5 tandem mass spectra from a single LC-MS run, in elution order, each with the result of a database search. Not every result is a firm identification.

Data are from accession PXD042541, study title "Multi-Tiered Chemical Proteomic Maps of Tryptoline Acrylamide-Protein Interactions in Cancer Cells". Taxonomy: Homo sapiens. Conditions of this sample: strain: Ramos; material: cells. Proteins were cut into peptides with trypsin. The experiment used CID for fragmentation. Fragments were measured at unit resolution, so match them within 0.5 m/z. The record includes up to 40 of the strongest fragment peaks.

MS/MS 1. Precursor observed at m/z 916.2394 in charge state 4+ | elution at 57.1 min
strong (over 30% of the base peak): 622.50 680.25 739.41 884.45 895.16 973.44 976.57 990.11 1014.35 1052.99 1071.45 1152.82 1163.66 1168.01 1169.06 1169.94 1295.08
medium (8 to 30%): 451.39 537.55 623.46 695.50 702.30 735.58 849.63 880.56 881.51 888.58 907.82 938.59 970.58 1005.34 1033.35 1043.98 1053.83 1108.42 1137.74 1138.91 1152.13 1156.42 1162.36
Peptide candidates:
- [TMTpro]-QFDAGTVNYEQPTK[TMTpro]DGIDHSNIGNK[TMTpro] selected as M+1 (90%)
What each peak is: b22 3+ (1014.35), y14 2+ (1052.99), b21 3+ (976.57), y3 (622.50), y10 2+ (680.25), b18 2+ (1295.08), y18 3+ (880.56), b3 (695.50), b15 2+ (1152.13), y14 3+ (702.30), y4 (735.58), y7 2+ (537.55), y5 (849.63), y3 isotope (623.46), b20 3+ (938.59), y1 (451.39), b8 (1137.74)

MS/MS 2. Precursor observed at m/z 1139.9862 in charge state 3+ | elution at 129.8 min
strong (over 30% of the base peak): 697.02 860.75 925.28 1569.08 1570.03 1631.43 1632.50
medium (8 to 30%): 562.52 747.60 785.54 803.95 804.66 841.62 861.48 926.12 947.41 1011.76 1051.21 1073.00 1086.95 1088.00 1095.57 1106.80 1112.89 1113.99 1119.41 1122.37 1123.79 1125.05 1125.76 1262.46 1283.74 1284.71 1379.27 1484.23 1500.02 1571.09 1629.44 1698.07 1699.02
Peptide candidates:
- [TMTpro]-DGTLK[TMTpro]PGDTIIEPTSGNTGIGLALAAAVR selected as M+1 (80%)
- [TMTpro]-DGTLK[TMTpro]PGDTIIEPTSGN[Deamidated]TGIGLALAAAVR (10%)
Deamidation and a 13C precursor both add about 1 Da.
What each peak is, assuming the first: b12 2+ (925.28), b11 2+ (860.75), b8 2+ (697.02), y17 isotope (1570.03), y17 (1569.08), b10 2+ (803.95), b5 2+ (562.52), b5 (1123.79), y18 (1698.07), y18 isotope (1699.02), y9 (841.62), y11 (1011.76), b9 2+ (747.60), y26 3+ (947.41), y14 (1283.74), y12 (1112.89), y14 isotope (1284.71), b5-NH3 (1106.80)

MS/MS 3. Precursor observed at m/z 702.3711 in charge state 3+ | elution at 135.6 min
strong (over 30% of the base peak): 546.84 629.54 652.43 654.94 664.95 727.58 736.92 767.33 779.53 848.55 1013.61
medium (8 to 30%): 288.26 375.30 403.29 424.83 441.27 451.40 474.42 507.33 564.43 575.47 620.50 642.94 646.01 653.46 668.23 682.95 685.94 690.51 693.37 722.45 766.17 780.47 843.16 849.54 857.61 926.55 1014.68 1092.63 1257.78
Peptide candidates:
- [TMTpro]-AYLPVN[Deamidated]ESFGFTADLR (95%)
What each peak is: b3 (652.43), y7 (779.53), y13 2+ (727.58), b5 (848.55), b9-H2O 2+ (654.94), y11 2+ (629.54), b7 2+ (546.84), y9 (1013.61), y7 isotope (780.47), y8 (926.55), b4 2+ (375.30), b11 2+ (766.17), b5 isotope (849.54), y5 (575.47), b3 isotope (653.46), b5 2+ (424.83), b13-H2O 2+ (843.16), y9 2+ (507.33), y11 (1257.78), y6 (722.45), y3 (403.29), b7 (1092.63), y9 isotope (1014.68), y2 (288.26), y4 (474.42), y11-H2O 2+ (620.50)

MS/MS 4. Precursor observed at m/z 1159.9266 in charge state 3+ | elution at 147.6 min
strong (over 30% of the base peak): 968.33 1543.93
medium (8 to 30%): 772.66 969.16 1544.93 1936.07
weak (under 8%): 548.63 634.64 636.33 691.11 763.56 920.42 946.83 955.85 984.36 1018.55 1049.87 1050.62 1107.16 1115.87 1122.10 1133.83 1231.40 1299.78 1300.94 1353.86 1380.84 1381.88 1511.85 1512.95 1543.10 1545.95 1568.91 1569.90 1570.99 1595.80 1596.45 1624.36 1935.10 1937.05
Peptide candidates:
- K[TMTpro]SDLFQEDLYPPTAGPDPALTAEEWLGGR (80%)
- [TMTpro]-KSDLFQEDLYPPTAGPDPALTAEEWLGGR (10%)
The fragments leave the site open.
What each peak is, assuming the first: y19 2+ (968.33), b10 (1543.93), b10 isotope (1544.93), b10 2+ (772.66), y19 isotope (1936.07), y20 2+ (1049.87), y19 (1935.10), y15 (1568.91), b14 2+ (955.85), y15 isotope (1569.90), y12 (1299.78), y12 isotope (1300.94), b9 2+ (691.11), b9 (1380.84), b9 isotope (1381.88), b14-H2O 2+ (946.83), y9 (1018.55), b15 2+ (984.36), b8 2+ (634.64), y14 (1511.85), y14 isotope (1512.95)

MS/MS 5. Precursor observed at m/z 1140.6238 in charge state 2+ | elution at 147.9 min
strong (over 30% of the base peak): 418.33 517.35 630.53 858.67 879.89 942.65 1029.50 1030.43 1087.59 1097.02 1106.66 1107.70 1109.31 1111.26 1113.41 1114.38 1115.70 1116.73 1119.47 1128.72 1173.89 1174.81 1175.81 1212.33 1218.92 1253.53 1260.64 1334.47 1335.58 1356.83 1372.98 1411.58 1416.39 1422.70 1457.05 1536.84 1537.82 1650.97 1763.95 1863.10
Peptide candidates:
- [TMTpro]-IVILDEADSMTSAAQAALR selected as M+1 (90%)
What each peak is: y11 (1106.66), y11 isotope (1107.70), b9 (1260.64), b13 (1650.97), b8 (1173.89), b3 (630.53), y15 (1536.84), b5 (858.67), b2 (517.35), y15 isotope (1537.82), b8 isotope (1174.81), b1 (418.33)